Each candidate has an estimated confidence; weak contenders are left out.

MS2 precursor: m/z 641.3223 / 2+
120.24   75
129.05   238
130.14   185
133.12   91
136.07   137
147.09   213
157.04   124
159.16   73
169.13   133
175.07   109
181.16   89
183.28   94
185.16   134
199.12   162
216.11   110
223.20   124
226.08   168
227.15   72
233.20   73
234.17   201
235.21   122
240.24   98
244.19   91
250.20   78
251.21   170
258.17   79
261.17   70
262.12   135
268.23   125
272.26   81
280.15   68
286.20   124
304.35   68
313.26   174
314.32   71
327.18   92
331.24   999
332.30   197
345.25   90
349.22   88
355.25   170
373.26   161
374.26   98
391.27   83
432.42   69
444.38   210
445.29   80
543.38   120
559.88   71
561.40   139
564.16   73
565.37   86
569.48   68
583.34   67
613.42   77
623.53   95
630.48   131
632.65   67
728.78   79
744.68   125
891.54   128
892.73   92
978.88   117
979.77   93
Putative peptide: (ac)-SSSSFNSVLPSK
Match confidence: very high
Other candidates: nothing close
Molecular formula: C55H88N14O21 | Calculated mass: 1280.6248 Da | Mass error: +4.1 ppm | Bond coverage: 8 of 11 | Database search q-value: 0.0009 | Stretches of unproven order: S1-S3, F5-N6
Ion assignments:
- imm. F, 120.24
- y1, 147.09
- b2-H2O, 199.12
- y2, 234.17
- b3-H2O, 286.20
- b3, 304.35
- y3-H2O, 313.26
- y3, 331.24
- b4, 391.27
- y4, 444.38
- y4 iso1, 445.29
- y5, 543.38
- y6-NH3, 613.42
- y6, 630.48
- y8, 891.54
- y8 iso1, 892.73

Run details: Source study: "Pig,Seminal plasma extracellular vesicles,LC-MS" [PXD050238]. Biological source: Sus scrofa domesticus. The sample: strain: Yorkshire; material: seminal plasma extracellular vesicles; extract: ultracentrifugation-isolated vesicles, urea lysis, FASP trypsin digest. The protease used was trypsin. Spectra were recorded on Orbitrap Fusion using HCD fragmentation. The fragment scans are low resolution (about ±0.5 m/z).